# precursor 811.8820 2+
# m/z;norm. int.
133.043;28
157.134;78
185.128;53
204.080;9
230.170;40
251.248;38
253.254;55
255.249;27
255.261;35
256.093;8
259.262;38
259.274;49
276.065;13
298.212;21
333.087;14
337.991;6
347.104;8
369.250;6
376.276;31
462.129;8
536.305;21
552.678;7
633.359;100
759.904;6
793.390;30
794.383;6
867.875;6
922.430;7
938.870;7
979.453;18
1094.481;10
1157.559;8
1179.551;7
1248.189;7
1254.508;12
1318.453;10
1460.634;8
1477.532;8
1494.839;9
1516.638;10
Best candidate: AIIAC(cam)DGEC(cam)PC(cam)K(tmt) (99%)
Elemental formula: C63[13C]4H112N17[15N]O22S3 | Precursor error: +1.8 ppm | Matched intensity: 58% | Bonds covered: 10 of 11 | Order taken from the database: A1-I2
Fragment assignments: 133.043 C(cam) immonium, 157.134 a2, 185.128 b2, 230.170 cleaved tag, 276.065 int C(cam)D, 298.212 b3, 333.087 int C(cam)DG, 347.104 int AC(cam)D, 369.250 b4, 376.276 y1, 462.129 int C(cam)DGE, 536.305 y2, 633.359 y3, 793.390 y4, 922.430 y5, 979.453 y6, 1094.481 y7, 1254.508 y8

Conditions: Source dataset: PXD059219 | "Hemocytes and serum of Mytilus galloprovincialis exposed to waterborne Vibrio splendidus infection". The sample was taken from Mytilus galloprovincialis. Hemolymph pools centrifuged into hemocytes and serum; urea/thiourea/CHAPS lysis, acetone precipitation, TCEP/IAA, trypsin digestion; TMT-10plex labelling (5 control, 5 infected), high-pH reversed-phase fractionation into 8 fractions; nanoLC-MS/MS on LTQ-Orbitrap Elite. The sample: run type: fraction series; material: hemocytes; tmt mix: 5 control and 5 Vibrio splendidus infected pools; fraction: high pH fraction 3. The digest was prepared with trypsin. Acquisition was done on LTQ Orbitrap Elite.